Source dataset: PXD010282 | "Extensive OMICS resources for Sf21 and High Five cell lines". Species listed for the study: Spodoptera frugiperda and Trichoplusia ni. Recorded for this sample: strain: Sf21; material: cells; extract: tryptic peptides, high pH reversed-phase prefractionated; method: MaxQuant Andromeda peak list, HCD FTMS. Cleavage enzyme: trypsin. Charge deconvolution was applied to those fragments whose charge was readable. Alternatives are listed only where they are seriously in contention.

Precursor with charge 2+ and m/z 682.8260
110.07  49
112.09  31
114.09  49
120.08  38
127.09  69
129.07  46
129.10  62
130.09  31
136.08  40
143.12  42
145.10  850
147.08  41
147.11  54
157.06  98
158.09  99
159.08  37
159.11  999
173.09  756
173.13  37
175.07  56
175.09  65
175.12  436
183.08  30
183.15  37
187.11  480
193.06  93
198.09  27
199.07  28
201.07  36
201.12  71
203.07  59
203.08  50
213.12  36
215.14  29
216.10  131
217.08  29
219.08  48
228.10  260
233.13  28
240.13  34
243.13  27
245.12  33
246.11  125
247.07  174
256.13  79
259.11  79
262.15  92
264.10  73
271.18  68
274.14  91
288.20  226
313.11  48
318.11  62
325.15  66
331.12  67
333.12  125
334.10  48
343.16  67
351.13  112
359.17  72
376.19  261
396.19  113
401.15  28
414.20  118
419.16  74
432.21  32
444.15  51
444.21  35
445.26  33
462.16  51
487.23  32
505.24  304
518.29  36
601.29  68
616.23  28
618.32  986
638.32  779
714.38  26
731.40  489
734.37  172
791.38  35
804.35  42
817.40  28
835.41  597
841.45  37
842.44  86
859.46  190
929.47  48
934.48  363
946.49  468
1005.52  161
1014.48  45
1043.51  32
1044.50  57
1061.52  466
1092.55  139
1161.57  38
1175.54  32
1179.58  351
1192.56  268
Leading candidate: TAMDSQILENSR
Certainty: high, 99%
Modifications: none
Elemental formula: C54H93N17O22S
Calculated monoisotopic mass: 1363.6402 Da
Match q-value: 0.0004
Measured neutral mass: 1363.637 Da
Stretches of unproven order: T1-A2
Identified fragments: y5+ 618.32, a2+ 145.10, b2+ 173.09, y6+ 731.40, y8+ 946.49, y9+ 1061.52, y1+ 175.12, y4+ 505.24, y10+ 1192.56, y3+ 376.19, y7+ 859.46, int MD 247.07, int SQ 216.10, y1-NH3+ 158.09, y2+ 262.15, y7-NH3+ 842.44, b4+ 419.16, y3-NH3+ 359.17, y5-NH3+ 601.29, int DSQ 331.12, int AM-CO 175.09, int AMD 318.11, int DS 203.07, y9-NH3+ 1044.50, int DS-CO 175.07, int MDSQ 462.16, int AM 203.08, int MD-CO 219.08, int DSQ-H2O 313.11, int MDS 334.10, y8-NH3+ 929.47, y7-H2O+ 841.45, int DSQI 444.21, y2-NH3+ 245.12, y4-H2O+ 487.23, y10-NH3+ 1175.54, y9-H2O+ 1043.51, imm. R-NH3 112.09, int LE-CO 215.14, b4-H2O+ 401.15, int SQ-H2O 198.09, int LE 243.13, y6-NH3+ 714.38